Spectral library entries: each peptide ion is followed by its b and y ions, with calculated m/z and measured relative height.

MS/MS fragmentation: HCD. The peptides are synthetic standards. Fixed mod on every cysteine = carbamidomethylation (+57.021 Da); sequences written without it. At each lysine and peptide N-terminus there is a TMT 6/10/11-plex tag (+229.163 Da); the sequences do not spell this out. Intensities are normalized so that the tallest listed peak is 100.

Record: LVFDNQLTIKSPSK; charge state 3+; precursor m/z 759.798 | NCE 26
343.254 29 b1
442.323 29 b2
502.829 29 y5²⁺
559.371 14 y6²⁺
560.361 43 y3
609.895 29 y7²⁺
647.393 43 y4
704.418 57 b4
787.488 100 y10²⁺
816.000 71 b10²⁺
845.001 14 y11²⁺
859.516 71 b11²⁺
918.535 43 y12²⁺
968.069 43 y13²⁺
1004.650 14 y5

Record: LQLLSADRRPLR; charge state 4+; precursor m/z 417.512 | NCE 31
175.119 6 y1
233.158 100 y5³⁺
271.182 3 y4²⁺
324.190 3 y8³⁺
343.254 13 b1
349.233 10 y5²⁺
361.884 4 y9³⁺
385.256 7 y3
399.579 2 y10³⁺
406.746 1 y6²⁺
428.265 4 b9³⁺
442.265 3 y7²⁺
471.313 38 b2
485.781 15 y8²⁺
498.310 1 b11³⁺
542.323 6 y9²⁺
584.397 21 b3
598.865 2 y10²⁺
662.894 2 y11²⁺
697.481 2 b4
970.577 13 b7

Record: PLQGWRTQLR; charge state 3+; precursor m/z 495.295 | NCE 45
175.119 100 y1
288.203 14 y2
327.223 8 b1
337.209 2 y5²⁺
416.262 11 y3
440.307 48 b2
458.759 4 y7²⁺
484.287 7 b6²⁺
517.309 33 y4
522.789 3 y8²⁺
534.811 3 b7²⁺
568.366 24 b3
579.331 4 y9²⁺
598.841 4 b8²⁺
625.387 19 b4
811.466 7 b5
916.511 2 y7

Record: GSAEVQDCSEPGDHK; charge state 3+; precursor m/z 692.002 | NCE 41
257.171 19 y2²⁺
314.684 8 y3²⁺
343.195 10 y4²⁺
374.224 5 b2
376.276 35 y1
391.722 32 y5²⁺
445.261 17 b3
513.335 51 y2
574.303 100 b4
628.362 7 y3
673.372 45 b5
685.383 9 y4
782.436 37 y5
801.430 13 b6
916.457 25 b7
1076.488 4 b8
1163.520 3 b9
1292.563 3 b10

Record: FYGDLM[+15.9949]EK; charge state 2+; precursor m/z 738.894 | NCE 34
376.276 64 y1
377.239 100 b1
505.318 24 y2
540.302 33 b2
597.323 9 b3
652.354 6 y3
712.350 94 b4
765.438 18 y4
825.434 12 b5
937.486 6 y6
1100.550 9 y7
1101.512 6 b7

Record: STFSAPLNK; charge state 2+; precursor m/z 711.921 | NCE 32
317.202 36 b1
376.276 27 y1
418.250 27 b2
490.319 18 y2
565.318 27 b3
652.350 36 b4
700.456 100 y4
723.387 64 b5
771.493 18 y5
858.525 18 y6
1106.641 9 y8

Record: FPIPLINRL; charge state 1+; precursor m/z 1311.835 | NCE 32
288.203 5 y2
377.239 48 b1
402.246 6 y3
474.291 18 b2
515.330 7 y4
587.375 100 b3
684.428 3 b4
725.467 26 y6
797.512 29 b5
910.596 27 b6
935.604 19 y8
1024.639 15 b7
1180.740 23 b8

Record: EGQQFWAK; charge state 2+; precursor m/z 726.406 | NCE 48
359.213 100 b1
376.276 79 y1
416.234 67 b2
447.313 56 y2
544.293 95 b3
633.392 25 y3
672.351 81 b4
780.461 10 y4
819.420 22 b5
908.519 2 y5
1005.499 5 b6
1093.599 2 y7

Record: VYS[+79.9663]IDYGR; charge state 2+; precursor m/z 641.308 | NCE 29
175.119 15 y1
232.140 7 y2
329.239 18 b1
395.204 100 y3
492.302 6 b2
510.231 5 y4
623.315 13 y5
887.411 14 b5
1107.496 2 b7

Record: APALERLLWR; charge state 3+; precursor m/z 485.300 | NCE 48
175.119 78 y1
301.207 100 b1
361.198 21 y2
372.237 10 y5²⁺
398.260 20 b2
434.266 39 b6²⁺
436.759 1 y6²⁺
469.297 75 b3
474.282 19 y3
490.808 6 b7²⁺
493.301 3 y7²⁺
528.819 2 y8²⁺
547.350 3 b8²⁺
577.346 13 y9²⁺
582.381 19 b4
587.366 21 y4
640.390 1 b9²⁺
711.424 7 b5

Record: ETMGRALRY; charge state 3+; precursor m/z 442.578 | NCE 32
182.081 13 y1
338.182 6 y2
368.217 4 y6²⁺
402.715 39 b5²⁺
433.737 4 y7²⁺
438.234 16 b6²⁺
451.266 22 y3
460.260 100 b2
484.261 30 y8²⁺
494.776 24 b7²⁺
522.303 56 y4
591.301 25 b3
648.322 16 b4

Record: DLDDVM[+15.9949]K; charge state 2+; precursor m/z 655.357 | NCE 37
345.197 53 b1
376.276 29 y1
458.281 16 b2
523.311 5 y2
573.308 60 b3
622.380 11 y3
688.335 100 b4
737.406 7 y4
787.404 29 b5
852.433 3 y5
934.439 4 b6
965.518 3 y6

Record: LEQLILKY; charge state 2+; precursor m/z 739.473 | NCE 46
343.254 35 b1
472.297 62 b2
539.339 21 y2
600.355 100 b3
652.423 21 y3
713.440 59 b4
765.507 8 y4
826.524 23 b5
878.591 4 y5
939.608 8 b6
1006.650 2 y6
1135.692 2 y7